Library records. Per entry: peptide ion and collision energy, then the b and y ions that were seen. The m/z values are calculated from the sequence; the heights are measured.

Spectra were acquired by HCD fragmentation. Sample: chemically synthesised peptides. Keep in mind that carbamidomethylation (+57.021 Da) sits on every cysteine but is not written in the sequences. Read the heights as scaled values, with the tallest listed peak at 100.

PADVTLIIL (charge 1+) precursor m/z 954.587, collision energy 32
	169.097   8 b2
	245.186   3 y2
	284.124   87 b3
	383.193   58 b4
	484.240   51 b5
	597.324   100 b6
	710.408   40 b7
	823.492   6 b8

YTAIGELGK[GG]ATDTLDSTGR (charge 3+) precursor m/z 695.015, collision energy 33
	175.119   6 y1
	232.140   5 y2
	265.118   19 b2
	333.188   4 y3
	336.155   13 b3
	420.220   46 y4
	449.239   3 b4
	524.277   5 b9^2+
	535.247   45 y5
	635.304   3 b6
	639.818   10 y11^2+
	648.331   24 y6
	668.329   10 y12^2+
	724.871   11 y13^2+
	749.379   46 y7
	789.392   5 y14^2+
	817.903   16 y15^2+
	864.406   40 y8
	874.445   7 y16^2+
	909.963   4 y17^2+
	965.453   69 y9
	1036.491   100 y10
	1278.628   14 y11
	1335.650   32 y12
	1448.734   7 y13
	1634.798   5 y15

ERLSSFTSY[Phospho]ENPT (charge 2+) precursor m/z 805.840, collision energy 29
	217.118   100 y2
	331.161   6 y3
	399.235   2 b3
	460.204   2 y4
	576.242   2 b9^2+
	640.763   2 b10^2+
	697.785   2 b11^2+
	720.367   7 b6
	821.415   12 b7
	908.447   8 b8
	1151.477   4 b9
	1280.520   11 b10
	1394.562   48 b11

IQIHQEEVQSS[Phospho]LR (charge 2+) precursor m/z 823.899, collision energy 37
	175.119   35 y1
	242.150   100 b2
	288.203   28 y2
	355.234   11 b3
	492.293   17 b4
	620.352   11 b5
	878.437   16 b7

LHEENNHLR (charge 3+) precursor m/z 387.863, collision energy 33
	175.119   74 y1
	213.135   45 y3^2+
	251.150   65 b2
	270.156   6 y4^2+
	288.203   100 y2
	327.178   3 y5^2+
	380.193   6 b3
	425.262   50 y3
	456.220   7 y7^2+
	524.750   18 y8^2+
	539.305   25 y4
	653.348   23 y5
	782.390   31 y6
	911.433   26 y7